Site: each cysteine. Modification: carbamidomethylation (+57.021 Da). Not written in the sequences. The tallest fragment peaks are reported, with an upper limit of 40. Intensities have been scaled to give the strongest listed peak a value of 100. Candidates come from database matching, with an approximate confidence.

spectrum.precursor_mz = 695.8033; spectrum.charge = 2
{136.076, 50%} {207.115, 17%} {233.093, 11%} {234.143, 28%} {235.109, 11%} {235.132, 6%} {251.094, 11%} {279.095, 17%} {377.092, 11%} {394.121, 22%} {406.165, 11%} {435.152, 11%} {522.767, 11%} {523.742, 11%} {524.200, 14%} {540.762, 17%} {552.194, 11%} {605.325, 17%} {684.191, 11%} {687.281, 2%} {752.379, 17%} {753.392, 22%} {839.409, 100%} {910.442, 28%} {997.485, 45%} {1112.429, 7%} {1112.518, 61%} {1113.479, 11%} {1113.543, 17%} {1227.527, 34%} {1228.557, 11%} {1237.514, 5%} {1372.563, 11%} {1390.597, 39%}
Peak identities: 234.14 (y2 +SK); 605.33 (y5 +EEL); 752.38 (y6 +F); 839.41 (y7 +S); 910.44 (y8 +A); 997.49 (y9 +S); 1112.52 (y10 +D); 1227.53 (y11 +D); 279.10 (b2 +YD); 394.12 (b3 +D); 552.19 (b5 +SA); 687.28 (p-NH3++); 1390.60 (p); 136.08 (imm(Y))
Likeliest peptide: YDDSASFEELSK
ID confidence: very high
Runners-up: -
Modifications: none; Elemental formula: C60H87N13O25; Calculated monoisotopic mass: 1389.5936 Da; Precursor mass error: -1.1 ppm; Share of listed intensity explained: 66%; Bond coverage: 8 of 11

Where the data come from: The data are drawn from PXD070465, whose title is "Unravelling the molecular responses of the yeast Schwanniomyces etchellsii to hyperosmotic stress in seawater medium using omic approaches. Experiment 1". The sample: organism: Schwanniomyces etchellsii; strain: CECT 11406; material: yeast cells. Peptides were generated by digestion with trypsin. The experiment used TripleTOF 6600+ as its mass spectrometer.